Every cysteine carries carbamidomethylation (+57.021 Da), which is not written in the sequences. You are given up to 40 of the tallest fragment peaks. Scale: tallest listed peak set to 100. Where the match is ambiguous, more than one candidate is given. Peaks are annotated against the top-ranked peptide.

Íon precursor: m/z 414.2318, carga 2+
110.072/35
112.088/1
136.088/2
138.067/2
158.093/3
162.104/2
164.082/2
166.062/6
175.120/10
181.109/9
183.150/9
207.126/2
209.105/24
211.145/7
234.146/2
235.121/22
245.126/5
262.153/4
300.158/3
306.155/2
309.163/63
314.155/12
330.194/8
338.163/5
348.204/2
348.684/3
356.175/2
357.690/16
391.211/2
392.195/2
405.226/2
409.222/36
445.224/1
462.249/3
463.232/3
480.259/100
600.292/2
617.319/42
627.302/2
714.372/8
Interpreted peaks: 175.120 [y1], 262.153 [y2], 409.222 [y3], 480.259 [y4], 617.319 [y5], 309.163 [y5^2], 714.372 [y6], 357.690 [y6^2], 211.145 [b2], 348.204 [b3], 158.093 [y1-NH3], 245.126 [y2-NH3], 391.211 [y3-H2O], 392.195 [y3-NH3], 462.249 [y4-H2O], 463.232 [y4-NH3], 600.292 [y5-NH3], 300.158 [y5-H2O^2], 348.684 [y6-H2O^2], 330.194 [b3-H2O], 183.150 [a2], 405.226 [p-H2O^2], 181.109 [int HA-CO], 207.126 [int PH-CO], 209.105 [int HA], 235.121 [int PH], 356.175 [int HAF], 110.072 [imm(H)], 112.088 [imm(R-NH3)]
ID: LPHAFSR [very high]
Modifications: none | Molecular formula: C38H58N12O9 | Calculated mass: 826.4450 Da | Precursor error: +4.9 ppm | Bond coverage: 6 of 6 | Protein's organism: Homo sapiens

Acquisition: Material from Homo sapiens was analysed. The fragments were produced by HCD.